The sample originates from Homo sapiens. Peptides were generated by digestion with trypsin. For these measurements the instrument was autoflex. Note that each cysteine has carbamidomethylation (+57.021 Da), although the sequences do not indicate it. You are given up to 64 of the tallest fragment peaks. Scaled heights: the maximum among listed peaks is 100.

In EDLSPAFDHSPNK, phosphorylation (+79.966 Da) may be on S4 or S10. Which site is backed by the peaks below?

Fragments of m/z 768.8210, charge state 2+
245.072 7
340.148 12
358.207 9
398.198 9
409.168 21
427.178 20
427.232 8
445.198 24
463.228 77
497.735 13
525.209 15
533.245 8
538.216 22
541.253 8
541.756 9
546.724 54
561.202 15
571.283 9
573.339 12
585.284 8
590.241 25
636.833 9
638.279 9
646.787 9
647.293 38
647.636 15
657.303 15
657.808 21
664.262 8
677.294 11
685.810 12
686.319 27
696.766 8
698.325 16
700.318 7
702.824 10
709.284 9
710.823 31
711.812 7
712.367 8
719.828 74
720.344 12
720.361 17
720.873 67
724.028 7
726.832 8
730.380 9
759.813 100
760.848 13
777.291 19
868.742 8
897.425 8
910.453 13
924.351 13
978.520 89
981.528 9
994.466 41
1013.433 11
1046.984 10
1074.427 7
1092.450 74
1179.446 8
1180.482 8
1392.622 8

The site is S10: EDLSPAFDHS(+79.97)PNK. b(4) at 445.198, y(9)++ at 546.724 and y(9) at 1092.450 can be explained by S10 but not by S4.

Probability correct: 0.99
Assignments:
* 358.207 = y(3) +PNK
* 525.209 = y(4) +S(+79.97)
* 777.291 = y(6) +DH
* 924.351 = y(7) +F
* 1092.450 = y(9) +PA
* 546.724 = y(9)++
* 590.241 = y(10)++ +S
* 646.787 = y(11)++ +L
* 245.072 = b(2) +ED
* 445.198 = b(4) +LS
* 1179.446 = b(10)
* 427.232 = y(4)-H3PO4
* 897.425 = y(8)-H3PO4
* 994.466 = y(9)-H3PO4
* 1074.427 = y(9)-H2O
* 497.735 = y(9)-H3PO4++
* 538.216 = y(9)-NH3++
* 541.253 = y(10)-H3PO4++
* 638.279 = y(11)-NH3++
* 340.148 = b(3)-H2O
* 427.178 = b(4)-H2O
* 719.828 = prec-H3PO4++
* 759.813 = prec-H2O++
* 541.756 = y(10)-H3PO4++ isotope